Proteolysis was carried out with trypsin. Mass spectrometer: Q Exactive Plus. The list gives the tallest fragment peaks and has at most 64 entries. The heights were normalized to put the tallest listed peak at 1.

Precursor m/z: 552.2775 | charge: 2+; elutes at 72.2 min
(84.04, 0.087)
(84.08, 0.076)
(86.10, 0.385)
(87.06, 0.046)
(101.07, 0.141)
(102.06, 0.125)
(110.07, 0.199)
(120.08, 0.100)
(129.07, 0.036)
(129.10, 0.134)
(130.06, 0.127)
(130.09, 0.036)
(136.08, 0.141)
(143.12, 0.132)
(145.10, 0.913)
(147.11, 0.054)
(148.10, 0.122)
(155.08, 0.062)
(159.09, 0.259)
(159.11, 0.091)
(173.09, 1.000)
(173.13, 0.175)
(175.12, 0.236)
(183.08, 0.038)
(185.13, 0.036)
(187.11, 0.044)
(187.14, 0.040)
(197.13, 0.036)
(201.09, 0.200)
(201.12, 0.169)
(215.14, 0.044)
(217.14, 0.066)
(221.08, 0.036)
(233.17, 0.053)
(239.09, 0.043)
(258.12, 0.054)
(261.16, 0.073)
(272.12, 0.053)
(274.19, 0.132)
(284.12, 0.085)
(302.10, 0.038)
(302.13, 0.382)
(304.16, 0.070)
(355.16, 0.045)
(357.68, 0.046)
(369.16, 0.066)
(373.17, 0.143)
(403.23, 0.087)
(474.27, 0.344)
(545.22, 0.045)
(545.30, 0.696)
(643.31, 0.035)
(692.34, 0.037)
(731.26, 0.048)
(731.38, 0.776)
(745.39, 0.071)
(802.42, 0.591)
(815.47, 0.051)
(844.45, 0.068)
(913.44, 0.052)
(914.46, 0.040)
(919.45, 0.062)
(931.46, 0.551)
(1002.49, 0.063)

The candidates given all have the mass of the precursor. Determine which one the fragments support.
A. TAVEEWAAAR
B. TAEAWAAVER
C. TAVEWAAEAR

TAEAWAAVER, labeled B. How many b and y ions match? 4 for A, 12 for B and 4 for C.

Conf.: confident
Ion assignments:
* 173.09 = b2
* 145.10 = a2
* 731.38 = y6
* 545.30 = y5
* 802.42 = y7
* 931.46 = y8
* 302.13 = b3
* 474.27 = y4
* 159.09 = imm. W
* 175.12 = y1
* 201.09 = internal AE
* 373.17 = b4
* 102.06 = imm. E
* 403.23 = y3
* 84.04 = imm. E-H2O
* 284.12 = b3-H2O
* 304.16 = y2
* 1002.49 = y9
* 155.08 = b2-H2O
* 258.12 = internal AW
* 272.12 = internal AEA
* 357.68 = y6-NH3++
* 355.16 = b4-H2O
* 183.08 = internal AE-H2O